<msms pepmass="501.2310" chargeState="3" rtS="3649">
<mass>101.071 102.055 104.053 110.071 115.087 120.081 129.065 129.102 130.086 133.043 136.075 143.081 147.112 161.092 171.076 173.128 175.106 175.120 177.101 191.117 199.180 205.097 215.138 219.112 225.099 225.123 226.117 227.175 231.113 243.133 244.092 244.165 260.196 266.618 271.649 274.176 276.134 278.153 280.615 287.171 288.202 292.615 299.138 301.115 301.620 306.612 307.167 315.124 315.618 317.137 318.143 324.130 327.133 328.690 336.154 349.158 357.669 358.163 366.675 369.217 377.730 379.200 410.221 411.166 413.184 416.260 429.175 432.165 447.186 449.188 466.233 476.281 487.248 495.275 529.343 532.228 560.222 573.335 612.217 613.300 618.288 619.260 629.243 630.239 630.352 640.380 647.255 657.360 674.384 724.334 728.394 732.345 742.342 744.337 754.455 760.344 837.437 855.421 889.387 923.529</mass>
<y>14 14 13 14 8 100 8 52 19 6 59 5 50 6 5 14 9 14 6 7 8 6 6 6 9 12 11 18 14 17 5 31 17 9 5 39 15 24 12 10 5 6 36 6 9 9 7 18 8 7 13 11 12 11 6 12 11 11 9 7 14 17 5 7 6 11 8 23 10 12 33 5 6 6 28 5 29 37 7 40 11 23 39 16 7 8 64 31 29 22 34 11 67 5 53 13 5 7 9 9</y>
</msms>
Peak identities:
147.112 → y1
278.153 → y2
379.200 → y3
466.233 → y4
613.300 → y5
742.342 → y6
855.421 → y7
317.137 → b2
432.165 → b3
560.222 → b4
280.615 → b4++
647.255 → b5
324.130 → b5++
760.344 → b6
889.387 → b7
129.102 → y1-H2O
130.086 → y1-NH3
724.334 → y6-H2O
629.243 → b5-H2O
315.124 → b5-H2O++
315.618 → b5-NH3++
133.043 → a1
532.228 → a4
619.260 → a5
732.345 → a6
318.143 → int. FST-H2O
336.154 → int. FST
101.071 → immonium Q
102.055 → immonium E
104.053 → immonium M
120.081 → immonium F
Call: C[+57.0215]RN[+0.9840]QSLEFSTMK
Assignment confidence: fairly confident
Modifications: carbamidomethylation on C1 and deamidation on N3; Theoretical neutral mass: 1500.6701 Da; Protein's organism: Homo sapiens; Measured neutral mass: 1500.671 Da; Stretches of unproven order: C1-R2

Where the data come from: Organism(s): Homo sapiens. Recorded for this sample: material: ejaculated spermatozoa. Protease for the digest: trypsin. Ions fragmented via HCD.